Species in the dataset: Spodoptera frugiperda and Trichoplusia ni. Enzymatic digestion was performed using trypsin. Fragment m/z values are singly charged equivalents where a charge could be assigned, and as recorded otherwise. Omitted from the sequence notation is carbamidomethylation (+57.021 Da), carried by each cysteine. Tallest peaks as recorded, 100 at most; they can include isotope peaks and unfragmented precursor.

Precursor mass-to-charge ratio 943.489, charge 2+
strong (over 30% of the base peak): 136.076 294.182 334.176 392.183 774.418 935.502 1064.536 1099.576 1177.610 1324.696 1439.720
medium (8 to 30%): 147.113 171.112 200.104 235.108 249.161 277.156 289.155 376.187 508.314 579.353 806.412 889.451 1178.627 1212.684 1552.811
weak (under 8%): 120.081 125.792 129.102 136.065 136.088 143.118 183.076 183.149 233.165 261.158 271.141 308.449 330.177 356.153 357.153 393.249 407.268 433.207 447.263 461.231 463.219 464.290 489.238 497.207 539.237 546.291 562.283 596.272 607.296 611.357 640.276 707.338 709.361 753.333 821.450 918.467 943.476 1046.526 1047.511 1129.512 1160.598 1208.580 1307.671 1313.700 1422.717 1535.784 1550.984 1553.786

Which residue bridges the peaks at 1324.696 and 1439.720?
That is a gap of 115.024, so it matches aspartate (D) (residue mass 115.027).

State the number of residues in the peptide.
A total of 16 residues.

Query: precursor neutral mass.
With 1.00728 as the proton mass, (m/z − 1.00728) × 2 = 1884.963 Da.

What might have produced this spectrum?
VAYLDFIENNQATIFK
How sure: very strong
Other contenders: -

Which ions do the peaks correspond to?
120.081: immonium F | 129.102: y1-H2O | 136.076: immonium Y | 143.118: a2 | 147.113: y1 | 171.112: b2 | 200.104: internal-QA | 235.108: internal-AY | 277.156: y2-NH3 | 294.182: y2 | 334.176: b3 | 357.153: internal-NNQ | 376.187: internal-LDF | 392.183: internal-YLD | 407.268: y3 | 447.263: b4 | 463.219: internal-AYLD | 508.314: y4 | 562.283: b5 | 579.353: y5 | 709.361: b6 | 821.450: y7 | 918.467: y8-NH3 | 935.502: y8 | 1046.526: y9-H2O | 1047.511: b9-H2O | 1064.536: y9 | 1160.598: y10-NH3 | 1177.610: y10 | 1307.671: y11-NH3 | 1324.696: y11 | 1422.717: y12-NH3 | 1439.720: y12 | 1535.784: y13-NH3 | 1552.811: y13

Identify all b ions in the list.
b2, b3, b4, b5 and b6.

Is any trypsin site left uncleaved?
None were missed.

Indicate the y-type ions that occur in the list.
y1, y2, y3, y4, y5, y7, y8, y9, y10, y11, y12 and y13.